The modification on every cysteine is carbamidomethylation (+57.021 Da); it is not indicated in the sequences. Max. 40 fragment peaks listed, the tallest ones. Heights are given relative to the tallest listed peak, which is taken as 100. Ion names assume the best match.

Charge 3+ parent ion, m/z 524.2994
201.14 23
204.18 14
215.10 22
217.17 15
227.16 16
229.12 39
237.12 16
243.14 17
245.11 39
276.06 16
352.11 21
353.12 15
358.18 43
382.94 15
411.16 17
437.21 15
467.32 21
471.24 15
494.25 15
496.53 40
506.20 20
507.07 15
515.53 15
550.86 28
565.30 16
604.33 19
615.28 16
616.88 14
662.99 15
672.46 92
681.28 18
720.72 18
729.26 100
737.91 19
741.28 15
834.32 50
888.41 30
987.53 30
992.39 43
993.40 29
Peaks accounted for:
- 604.33: y5
- 741.28: y6
- 888.41: y7
- 987.53: y8
- 494.25: y8²⁺
- 550.86: y9²⁺
- 729.26: y12²⁺
- 229.12: b2
- 358.18: b3
- 471.24: b4
- 662.99: y11-H2O²⁺
- 201.14: a2
Top candidate: IDEIIVFHSLEKK - 0.99
Mods: none; Chemical formula: C73H119N17O21; Monoisotopic mass: 1569.8766 Da; Share of listed intensity explained: 36%; Bonds covered: 8 of 12; Organism: Bacillus subtilis; Order not fixed by the main ion series: S9-K13

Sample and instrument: Material from Bacillus subtilis subsp. subtilis NCIB 3610 = ATCC 6051 = DSM 10 was analysed. Conditions of this sample: strain: NCIB 3610; material: pellicle biofilm cells; time: 28 h. Proteins were subjected to digestion with trypsin. Ions fragmented via HCD. Expect fragment mass errors of up to 0.5 m/z.